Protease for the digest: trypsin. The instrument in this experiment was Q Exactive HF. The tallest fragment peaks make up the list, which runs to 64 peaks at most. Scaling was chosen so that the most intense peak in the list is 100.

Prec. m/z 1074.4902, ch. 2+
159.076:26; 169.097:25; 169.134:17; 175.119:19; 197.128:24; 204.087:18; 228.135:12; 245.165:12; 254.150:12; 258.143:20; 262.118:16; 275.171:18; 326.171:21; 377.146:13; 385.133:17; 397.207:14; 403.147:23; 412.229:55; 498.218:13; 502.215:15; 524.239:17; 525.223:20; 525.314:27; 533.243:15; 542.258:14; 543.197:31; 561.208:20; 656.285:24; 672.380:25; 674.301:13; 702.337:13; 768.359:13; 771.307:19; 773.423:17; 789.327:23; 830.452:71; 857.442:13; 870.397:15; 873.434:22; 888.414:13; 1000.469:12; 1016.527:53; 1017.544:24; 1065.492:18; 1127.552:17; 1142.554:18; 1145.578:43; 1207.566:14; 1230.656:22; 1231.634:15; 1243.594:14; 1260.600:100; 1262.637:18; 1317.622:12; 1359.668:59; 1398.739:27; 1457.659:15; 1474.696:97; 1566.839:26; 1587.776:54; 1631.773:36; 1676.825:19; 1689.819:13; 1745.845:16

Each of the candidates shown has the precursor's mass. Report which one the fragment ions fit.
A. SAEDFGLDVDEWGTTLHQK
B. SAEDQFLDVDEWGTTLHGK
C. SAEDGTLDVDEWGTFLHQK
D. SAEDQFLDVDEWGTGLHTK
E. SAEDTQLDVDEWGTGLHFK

C, that is, SAEDGTLDVDEWGTFLHQK. b and y ion matches: 7 for A, 4 for B, 19 for C, 4 for D and 5 for E.

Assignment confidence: very likely, 90%
Peaks accounted for: 159.08 is b2+ | 258.14 is y2-NH3+ | 275.17 is y2+ | 385.13 is b4-H2O+ | 403.15 is b4+ | 412.23 is y3+ | 525.31 is y4+ | 543.20 is b6-H2O+ | 561.21 is b6+ | 656.29 is b7-H2O+ | 672.38 is y5+ | 674.30 is b7+ | 771.31 is b8-H2O+ | 773.42 is y6+ | 789.33 is b8+ | 830.45 is y7+ | 873.43 is y15++ | 1016.53 is y8+ | 1065.49 is precursor-H2O++ | 1127.55 is y9-H2O+ | 1145.58 is y9+ | 1260.60 is y10+ | 1359.67 is y11+ | 1457.66 is y12-NH3+ | 1474.70 is y12+ | 1587.78 is y13+ | 1745.85 is y15+